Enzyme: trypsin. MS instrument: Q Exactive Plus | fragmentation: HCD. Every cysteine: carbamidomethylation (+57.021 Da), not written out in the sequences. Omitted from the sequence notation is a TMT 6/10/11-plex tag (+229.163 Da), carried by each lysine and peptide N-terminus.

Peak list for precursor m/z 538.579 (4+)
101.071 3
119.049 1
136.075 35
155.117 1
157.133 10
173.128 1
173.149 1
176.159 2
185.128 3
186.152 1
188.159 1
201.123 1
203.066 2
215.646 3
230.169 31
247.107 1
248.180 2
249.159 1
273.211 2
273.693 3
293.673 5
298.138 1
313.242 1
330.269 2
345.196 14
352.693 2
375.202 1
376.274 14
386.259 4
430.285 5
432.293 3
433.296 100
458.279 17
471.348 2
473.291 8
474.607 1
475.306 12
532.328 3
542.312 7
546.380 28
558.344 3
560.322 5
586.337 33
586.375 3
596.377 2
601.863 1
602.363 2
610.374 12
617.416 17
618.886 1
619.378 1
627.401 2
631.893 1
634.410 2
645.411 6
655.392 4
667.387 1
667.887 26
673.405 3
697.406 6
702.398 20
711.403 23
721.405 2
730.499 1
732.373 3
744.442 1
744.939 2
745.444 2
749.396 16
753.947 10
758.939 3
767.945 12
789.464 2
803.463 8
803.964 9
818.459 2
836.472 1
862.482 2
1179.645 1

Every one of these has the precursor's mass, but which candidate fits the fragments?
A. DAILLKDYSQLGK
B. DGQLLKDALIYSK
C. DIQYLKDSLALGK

Choice C, DIQYLKDSLALGK. How many b and y ions match? 6 for A, 2 for B and 17 for C.

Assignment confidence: near certain
Explained peaks: y1 (376.274); y2 (433.296); y3 (546.380); y3^2 (273.693); y4 (617.416); y5 (730.499); y8^2 (645.411); b1 (345.196); b2 (458.279); b3 (586.337); b4 (749.396); b5 (862.482); b6^2 (610.374); b7^2 (667.887); b8^2 (711.403); b9^2 (767.945); b10^2 (803.463); b4-NH3 (732.373); b6-NH3^2 (601.863); b8-H2O^2 (702.398); b9-H2O^2 (758.939); a2 (430.285); a3 (558.344); a4 (721.405); LA-CO internal (157.133); SL-CO internal (173.128); LA internal (185.128); SL internal (201.123); DS internal (203.066); LK internal (471.348); KD internal (473.291); KDS-H2O internal (542.312); KDS internal (560.322); LKD internal (586.375); YLK internal (634.410); LKDS internal (673.405); immonium Q (101.071); immonium Y (136.075); tag ion (230.169); b6-NH3^2 iso1 (602.363); b10^2 iso1 (803.964)